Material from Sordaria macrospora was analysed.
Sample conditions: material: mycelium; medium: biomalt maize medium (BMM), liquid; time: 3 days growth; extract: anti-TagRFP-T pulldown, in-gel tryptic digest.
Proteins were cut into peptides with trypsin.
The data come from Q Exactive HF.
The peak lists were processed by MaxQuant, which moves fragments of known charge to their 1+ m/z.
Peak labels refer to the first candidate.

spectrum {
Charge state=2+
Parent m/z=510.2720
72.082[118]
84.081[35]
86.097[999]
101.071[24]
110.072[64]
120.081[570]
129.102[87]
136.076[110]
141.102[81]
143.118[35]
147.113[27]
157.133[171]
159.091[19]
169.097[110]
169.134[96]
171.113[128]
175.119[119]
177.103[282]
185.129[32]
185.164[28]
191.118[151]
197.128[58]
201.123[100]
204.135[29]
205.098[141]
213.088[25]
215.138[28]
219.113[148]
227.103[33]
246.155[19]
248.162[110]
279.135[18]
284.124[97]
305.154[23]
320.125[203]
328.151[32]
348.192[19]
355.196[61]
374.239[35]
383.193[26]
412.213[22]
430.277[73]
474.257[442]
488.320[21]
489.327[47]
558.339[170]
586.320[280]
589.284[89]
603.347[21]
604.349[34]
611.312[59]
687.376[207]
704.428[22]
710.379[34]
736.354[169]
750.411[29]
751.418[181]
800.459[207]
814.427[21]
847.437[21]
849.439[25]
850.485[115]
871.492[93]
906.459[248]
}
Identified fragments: y1 +K at 147.11; y2 +T at 248.16; y4 +PE at 474.26; y5 +D at 589.28; y6 +F at 736.35; y7 +L at 849.44; y8 +G at 906.46; b2 +IG at 171.11; y1-18 at 129.10; a2 at 143.12; int. PET at 328.15; immonium K-17 at 84.08; immonium L/I at 86.10; immonium F at 120.08
Best hit: IGLFDPETK, confident
Modifications: none
Molecular formula: C47H74N10O15
Precursor error: -4.0 ppm
Intensity explained: 42%
Bonds covered: 7 of 8
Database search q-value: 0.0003
Source protein: very-long-chain enoyl-CoA reductase (SMACR_04071, A0A8S8ZID6)
Protein positions: 52-60
Order taken from the database: P6-E7